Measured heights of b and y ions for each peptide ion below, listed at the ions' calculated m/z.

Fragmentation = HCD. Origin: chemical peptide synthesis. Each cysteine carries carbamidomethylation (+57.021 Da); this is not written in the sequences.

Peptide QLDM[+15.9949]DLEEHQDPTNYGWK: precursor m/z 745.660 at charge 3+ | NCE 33
[147.113,29] <y(1)>
[242.150,14] <b(2)>
[333.192,19] <y(2)>
[390.214,24] <y(3)>
[433.214,3] <y(7)++>
[553.277,17] <y(4)>
[623.286,29] <y(10)++>
[667.320,11] <y(5)>
[687.807,9] <y(11)++>
[752.329,25] <y(12)++>
[768.367,7] <y(6)>
[808.871,15] <y(13)++>
[865.420,100] <y(7)>
[939.902,8] <y(15)++>
[980.447,37] <y(8)>
[997.415,12] <y(16)++>
[1108.506,17] <y(9)>
[1245.565,8] <y(10)>

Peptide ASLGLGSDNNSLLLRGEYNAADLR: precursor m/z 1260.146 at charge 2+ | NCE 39
[159.076,1] <b(2)>
[175.119,25] <y(1)>
[288.203,100] <y(2)>
[329.182,5] <b(4)>
[403.230,2] <y(3)>
[442.266,1] <b(5)>
[474.267,1] <y(4)>
[545.304,2] <y(5)>
[659.347,2] <y(6)>
[701.346,1] <b(8)>
[752.418,1] <y(13)++>
[795.934,1] <y(14)++>
[822.410,5] <y(7)>
[852.955,1] <y(15)++>
[909.977,7] <y(16)++>
[951.453,1] <y(8)>
[967.490,1] <y(17)++>
[1008.474,8] <y(9)>
[1116.548,1] <b(22)++>
[1242.632,1] <b(13)>
[1511.818,1] <b(15)>

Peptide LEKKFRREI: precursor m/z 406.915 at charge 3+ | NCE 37
[132.102,2] <y(1)>
[243.134,10] <b(2)>
[360.711,7] <y(5)++>
[417.246,12] <y(3)>
[424.759,25] <y(6)++>
[488.806,87] <y(7)++>
[544.322,18] <b(8)++>
[553.327,100] <y(8)++>
[720.415,4] <y(5)>
[848.510,2] <y(6)>

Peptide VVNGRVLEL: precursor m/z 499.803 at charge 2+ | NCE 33
[132.102,8] <y(1)>
[199.144,14] <b(2)>
[261.145,1] <y(2)>
[313.187,1] <b(3)>
[313.193,1] <b(6)++>
[374.229,1] <y(3)>
[526.310,4] <b(5)>
[625.378,4] <b(6)>
[629.398,1] <y(5)>
[686.420,11] <y(6)>
[800.462,100] <y(7)>
[867.505,10] <b(8)>
[899.531,19] <y(8)>

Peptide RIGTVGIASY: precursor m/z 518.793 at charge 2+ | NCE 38
[182.081,90] <y(1)>
[264.169,1] <b(5)++>
[269.113,62] <y(2)>
[270.192,1] <b(2)>
[292.679,3] <b(6)++>
[327.214,1] <b(3)>
[340.150,2] <y(3)>
[349.221,1] <b(7)++>
[428.256,9] <b(9)++>
[428.262,9] <b(4)>
[527.330,9] <b(5)>
[584.352,100] <b(6)>
[697.436,67] <b(7)>
[768.473,50] <b(8)>
[855.505,19] <b(9)>